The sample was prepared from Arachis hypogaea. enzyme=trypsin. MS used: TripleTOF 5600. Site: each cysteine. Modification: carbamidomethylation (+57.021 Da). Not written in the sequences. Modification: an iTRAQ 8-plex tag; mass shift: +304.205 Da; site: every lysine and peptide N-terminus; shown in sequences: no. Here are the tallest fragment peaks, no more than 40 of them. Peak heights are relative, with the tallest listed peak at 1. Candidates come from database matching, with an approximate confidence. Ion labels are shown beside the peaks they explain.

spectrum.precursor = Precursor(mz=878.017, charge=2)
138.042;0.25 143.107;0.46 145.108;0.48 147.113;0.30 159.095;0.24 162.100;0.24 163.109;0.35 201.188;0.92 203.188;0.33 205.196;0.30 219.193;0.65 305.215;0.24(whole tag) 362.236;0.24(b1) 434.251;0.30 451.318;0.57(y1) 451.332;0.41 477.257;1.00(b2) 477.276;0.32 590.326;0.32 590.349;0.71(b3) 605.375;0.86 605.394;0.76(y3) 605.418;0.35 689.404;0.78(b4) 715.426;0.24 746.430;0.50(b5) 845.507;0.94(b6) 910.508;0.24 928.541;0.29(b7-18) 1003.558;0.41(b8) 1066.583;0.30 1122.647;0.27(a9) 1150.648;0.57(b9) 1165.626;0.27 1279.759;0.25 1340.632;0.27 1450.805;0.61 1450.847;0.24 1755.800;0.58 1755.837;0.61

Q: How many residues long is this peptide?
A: Its length is 12 residues.

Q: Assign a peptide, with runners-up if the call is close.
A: GDIVGVTGFPGK (confidence 99%)

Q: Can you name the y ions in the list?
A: y1 and y3.